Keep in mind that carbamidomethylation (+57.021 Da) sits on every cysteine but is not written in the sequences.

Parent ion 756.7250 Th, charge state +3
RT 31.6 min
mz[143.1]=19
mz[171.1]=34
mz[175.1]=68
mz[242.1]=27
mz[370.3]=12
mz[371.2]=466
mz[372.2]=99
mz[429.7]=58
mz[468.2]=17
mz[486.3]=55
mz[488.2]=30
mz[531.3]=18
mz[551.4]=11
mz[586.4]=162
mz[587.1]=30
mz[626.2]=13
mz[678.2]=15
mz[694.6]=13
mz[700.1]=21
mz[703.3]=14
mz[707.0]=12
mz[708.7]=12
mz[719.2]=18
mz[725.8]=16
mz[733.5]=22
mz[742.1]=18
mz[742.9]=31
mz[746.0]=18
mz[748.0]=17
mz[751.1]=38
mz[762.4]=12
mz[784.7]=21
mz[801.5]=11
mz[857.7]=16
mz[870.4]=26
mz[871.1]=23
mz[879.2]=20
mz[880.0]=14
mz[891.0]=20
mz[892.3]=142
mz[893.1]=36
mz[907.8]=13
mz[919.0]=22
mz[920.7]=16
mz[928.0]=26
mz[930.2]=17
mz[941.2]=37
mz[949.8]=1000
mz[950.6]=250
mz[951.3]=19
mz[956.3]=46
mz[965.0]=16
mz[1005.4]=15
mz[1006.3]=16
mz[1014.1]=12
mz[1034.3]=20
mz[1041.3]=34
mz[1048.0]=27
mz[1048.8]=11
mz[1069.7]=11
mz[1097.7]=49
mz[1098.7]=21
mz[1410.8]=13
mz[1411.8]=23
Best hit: AVAVATPTTREPTDRTDDPVR (prob. 90%)
Modified residues: none
Molecular formula: C94H158N30O35
Precursor error: +1.1 ppm
Intensity explained: 66%
Bonds covered: 7 of 20
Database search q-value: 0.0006
Organism: Methylorubrum extorquens
Measured neutral mass: 2267.153 Da
Residues whose order the peaks leave open: A1-V2, V4-E11, P12-D14, R15-D17, P19-V20
Annotated peaks: 175.1 = y1 | 371.2 = y3 | 486.3 = y4 | 429.7 = y7(2+) | 586.4 = y10(2+) | 700.1 = y19(3+) | 171.1 = b2 | 242.1 = b3 | 1097.7 = b11 | 1410.8 = b14 | 892.3 = b17(2+) | 949.8 = b18(2+) | 751.1 = precursor-H2O(3+) | 372.2 = y3+i | 1098.7 = b11+i

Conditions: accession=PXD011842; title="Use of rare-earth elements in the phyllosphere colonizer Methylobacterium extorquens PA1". Sample: Methylorubrum extorquens PA1. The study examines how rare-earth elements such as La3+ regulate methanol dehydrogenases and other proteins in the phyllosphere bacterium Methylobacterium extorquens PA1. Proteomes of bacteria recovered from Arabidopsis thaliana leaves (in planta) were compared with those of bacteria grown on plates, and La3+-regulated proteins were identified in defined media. The sample: strain: PA1; material: bacterial cells; setting: in planta (Arabidopsis thaliana phyllosphere). The digesting enzyme was trypsin. Spectra were acquired by HCD fragmentation; the instrument was Orbitrap Fusion. Fragment m/z values are accurate only to about 0.5.